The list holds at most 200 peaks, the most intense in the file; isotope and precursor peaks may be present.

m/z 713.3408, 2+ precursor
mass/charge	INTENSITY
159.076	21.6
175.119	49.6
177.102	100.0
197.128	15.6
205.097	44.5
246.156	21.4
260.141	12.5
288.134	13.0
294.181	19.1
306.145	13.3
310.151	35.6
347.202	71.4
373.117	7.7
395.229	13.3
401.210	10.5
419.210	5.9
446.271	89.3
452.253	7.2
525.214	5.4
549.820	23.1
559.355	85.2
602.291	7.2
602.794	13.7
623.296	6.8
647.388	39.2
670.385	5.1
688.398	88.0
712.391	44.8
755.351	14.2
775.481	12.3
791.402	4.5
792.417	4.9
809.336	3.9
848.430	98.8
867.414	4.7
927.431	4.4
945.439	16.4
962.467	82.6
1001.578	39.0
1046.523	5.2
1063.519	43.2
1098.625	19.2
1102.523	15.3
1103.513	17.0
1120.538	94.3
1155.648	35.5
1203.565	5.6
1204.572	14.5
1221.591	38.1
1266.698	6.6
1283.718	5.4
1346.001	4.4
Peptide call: GFTGTNC[Carbamidomethyl]EIVTAR
Confidence: near certain
Alternative assignments: none
Precursor error: -3.3 ppm
Bonds covered: 11 of 12
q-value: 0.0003
Organism: Salmo salar
Measured neutral mass: 1424.667 Da
Order taken from the database: G1-F2
Marked peaks:
175.119,y1
246.156,y2
347.202,y3
446.271,y4
559.355,y5
688.398,y6
848.430,y7
962.467,y8
1063.519,y9
1120.538,y10
1221.591,y11
205.097,b2
306.145,b3
670.385,y6-H2O
945.439,y8-NH3
1102.523,y10-H2O
1103.513,y10-NH3
1204.572,y11-NH3
602.291,y11-H2O 2+
288.134,b3-H2O
177.102,a2
159.076,internal-TG

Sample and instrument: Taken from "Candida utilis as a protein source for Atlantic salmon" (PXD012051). The sample was obtained from Salmo salar. Sample conditions: material: blood plasma. The peptides come from proteins digested with trypsin. Measured on Q Exactive.